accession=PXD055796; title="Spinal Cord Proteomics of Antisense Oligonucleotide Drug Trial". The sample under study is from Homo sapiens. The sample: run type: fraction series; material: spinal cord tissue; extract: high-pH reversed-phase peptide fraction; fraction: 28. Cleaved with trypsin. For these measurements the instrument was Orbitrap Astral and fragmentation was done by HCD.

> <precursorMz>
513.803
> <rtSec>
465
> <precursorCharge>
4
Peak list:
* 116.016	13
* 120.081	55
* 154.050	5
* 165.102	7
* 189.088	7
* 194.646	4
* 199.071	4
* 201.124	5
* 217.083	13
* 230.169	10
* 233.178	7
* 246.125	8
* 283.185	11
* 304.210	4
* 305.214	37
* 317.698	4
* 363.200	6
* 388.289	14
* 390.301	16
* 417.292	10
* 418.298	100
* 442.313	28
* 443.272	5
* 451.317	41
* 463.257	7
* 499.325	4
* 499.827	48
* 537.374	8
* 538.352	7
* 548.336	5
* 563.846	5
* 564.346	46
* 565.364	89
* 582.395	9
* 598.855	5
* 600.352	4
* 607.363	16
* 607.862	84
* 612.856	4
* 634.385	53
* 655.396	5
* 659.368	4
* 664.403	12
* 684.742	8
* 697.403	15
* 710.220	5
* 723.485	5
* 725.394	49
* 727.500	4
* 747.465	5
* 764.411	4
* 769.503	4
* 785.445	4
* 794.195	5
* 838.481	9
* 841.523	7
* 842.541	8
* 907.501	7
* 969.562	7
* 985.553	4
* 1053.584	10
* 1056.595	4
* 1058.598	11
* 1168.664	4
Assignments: y1 451.317, y2 2+ 442.313, y3 2+ 499.827, y4 2+ 564.346, y5 2+ 607.862, y6 2+ 664.403, y6 3+ 443.272, b1 418.298, b2 565.364, b3 725.394, b4 838.481, y5-H2O 2+ 598.855, y6-H2O 2+ 655.396, b5-H2O 907.501, a1 390.301, a2 537.374, a3 697.403, internal SE-CO 189.088, internal SE-H2O 199.071, internal LS 201.124, internal SE 217.083, internal DK(+304.21) 548.336, internal SEDK(+304.21) 764.411, F immonium 120.081, intact tag 305.214
Best match: (+304.21)-LFC(+57.02)LSEDK(+304.21)K(+304.21) (prob. 0.99)
Chemical formula: C74[13C]21H157N15[15N]6O25S; Cleavages seen: 8 of 8; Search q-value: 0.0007; Protein match: Cofilin-1 (CFL1, P23528); Residues: 37-45; Taxon: Homo sapiens; Neutral mass: 2051.183 Da; Residues the ladder does not order: none